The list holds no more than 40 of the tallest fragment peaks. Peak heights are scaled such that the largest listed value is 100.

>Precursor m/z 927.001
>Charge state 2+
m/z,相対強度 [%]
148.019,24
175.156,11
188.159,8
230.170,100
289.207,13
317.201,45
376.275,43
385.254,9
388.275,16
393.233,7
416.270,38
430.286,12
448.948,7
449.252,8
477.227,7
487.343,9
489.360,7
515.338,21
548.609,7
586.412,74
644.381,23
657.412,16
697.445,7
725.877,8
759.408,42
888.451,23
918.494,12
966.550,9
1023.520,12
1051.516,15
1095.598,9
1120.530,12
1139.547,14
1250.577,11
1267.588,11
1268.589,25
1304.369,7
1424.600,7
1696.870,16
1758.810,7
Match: (+229.16)-SVVEDEYSEPLK(+229.16)
Estimated probability: 0.99
Elemental formula: C77[13C]8H135N15[15N]2O28
Monoisotopic mass: 1851.9872 Da
Backbone bonds with an ion: 10 of 11
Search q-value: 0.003
Protein's organism: Mus musculus
Observed mass: 1851.987 Da
Peptide ends: one end was not made by the enzyme
Order not fixed by the main ion series: S8-E9
Ions assigned:
230.17  whole tag
289.21  a1+
317.20  b1+
376.28  y1+
388.28  a2+
416.27  b2+
487.34  a3+
489.36  y2+
515.34  b3+
586.41  y3+
644.38  b4+
697.45  y4-H2O+
759.41  b5+
888.45  b6+
918.49  precursor-NH3++
1023.52  a7+
1051.52  b7+
1120.53  b8-H2O+
1267.59  b9+

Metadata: The material is from Mus musculus. For digestion, trypsin was used. The measurements were made on Orbitrap Fusion Lumos.